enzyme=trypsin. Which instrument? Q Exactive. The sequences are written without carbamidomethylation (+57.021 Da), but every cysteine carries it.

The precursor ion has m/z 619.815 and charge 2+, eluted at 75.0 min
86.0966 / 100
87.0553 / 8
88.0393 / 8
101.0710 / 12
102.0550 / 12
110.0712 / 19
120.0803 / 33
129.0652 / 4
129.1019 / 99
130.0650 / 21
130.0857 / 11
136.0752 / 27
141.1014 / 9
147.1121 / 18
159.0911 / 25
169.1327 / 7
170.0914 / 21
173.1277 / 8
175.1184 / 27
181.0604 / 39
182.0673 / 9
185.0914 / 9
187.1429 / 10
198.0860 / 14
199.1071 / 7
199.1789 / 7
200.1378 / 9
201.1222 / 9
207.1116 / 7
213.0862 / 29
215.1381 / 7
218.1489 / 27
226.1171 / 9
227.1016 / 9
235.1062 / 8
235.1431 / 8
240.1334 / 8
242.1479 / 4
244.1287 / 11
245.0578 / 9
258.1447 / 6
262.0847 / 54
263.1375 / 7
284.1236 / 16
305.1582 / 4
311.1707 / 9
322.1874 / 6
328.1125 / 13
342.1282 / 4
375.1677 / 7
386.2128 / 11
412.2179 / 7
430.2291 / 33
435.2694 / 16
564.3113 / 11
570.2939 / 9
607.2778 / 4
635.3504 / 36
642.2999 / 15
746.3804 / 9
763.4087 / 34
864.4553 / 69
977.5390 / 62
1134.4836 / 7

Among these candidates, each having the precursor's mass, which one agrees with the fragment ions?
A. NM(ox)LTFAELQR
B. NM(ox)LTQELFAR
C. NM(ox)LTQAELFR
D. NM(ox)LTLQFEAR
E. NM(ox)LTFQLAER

The answer is NM(ox)LTQAELFR, option C. The b and y ions that match come to 6 for A, 7 for B, 10 for C, 6 for D and 6 for E.

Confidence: almost certain, 99%
Ion assignments: 86.0966 (imm(L/I)), 87.0553 (a_1), 101.0710 (imm(Q)), 102.0550 (imm(E)), 120.0803 (imm(F)), 175.1184 (y_1), 187.1429 (int(LT-CO)), 198.0860 (b_2-CH4SO), 215.1381 (int(LT)), 245.0578 (b_2-NH3), 262.0847 (b_2), 305.1582 (y_2-NH3), 311.1707 (b_3-CH4SO), 322.1874 (y_2), 375.1677 (b_3), 412.2179 (b_4-CH4SO), 435.2694 (y_3), 564.3113 (y_4), 635.3504 (y_5), 746.3804 (y_6-NH3), 763.4087 (y_6), 864.4553 (y_7), 977.5390 (y_8)